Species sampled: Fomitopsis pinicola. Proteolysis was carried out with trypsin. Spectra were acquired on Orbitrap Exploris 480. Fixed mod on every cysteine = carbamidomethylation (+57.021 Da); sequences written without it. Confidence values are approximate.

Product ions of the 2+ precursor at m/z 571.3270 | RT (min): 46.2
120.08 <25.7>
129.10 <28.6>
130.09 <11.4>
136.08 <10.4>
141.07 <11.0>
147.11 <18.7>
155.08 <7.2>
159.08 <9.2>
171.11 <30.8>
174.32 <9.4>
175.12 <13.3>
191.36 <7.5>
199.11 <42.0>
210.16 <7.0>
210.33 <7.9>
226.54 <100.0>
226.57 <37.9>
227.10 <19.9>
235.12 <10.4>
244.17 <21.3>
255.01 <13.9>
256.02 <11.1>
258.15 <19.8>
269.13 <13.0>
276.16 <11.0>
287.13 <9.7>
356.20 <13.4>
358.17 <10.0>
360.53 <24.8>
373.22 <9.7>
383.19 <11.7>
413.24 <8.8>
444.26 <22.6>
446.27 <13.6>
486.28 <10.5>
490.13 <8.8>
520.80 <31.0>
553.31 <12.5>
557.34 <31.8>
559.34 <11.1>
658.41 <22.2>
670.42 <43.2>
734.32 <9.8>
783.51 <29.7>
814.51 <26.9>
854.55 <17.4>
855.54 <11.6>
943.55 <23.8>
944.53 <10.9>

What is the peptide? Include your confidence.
{"TPEGVVLAVEK": 0.99}

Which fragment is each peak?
{"b2": 199.11, "y10²⁺": 520.80, "a2": 171.11, "y1-H2O": 129.10, "y8": 814.51, "y9": 943.55, "y6": 658.41, "y2-H2O": 258.15, "y1": 147.11, "y4": 446.27, "int(PEGV)": 383.19, "y1-NH3": 130.09, "y5": 559.34, "y2": 276.16, "int(LAVE)": 413.24}
Probable co-eluting peptide: GTQALILAPTR (2+, m/z 570.84): b2 159.08, y1 175.12, b3 287.13, y3 373.22, y4 444.26, y5 557.34, y6 670.42, y7 783.51, y8 854.55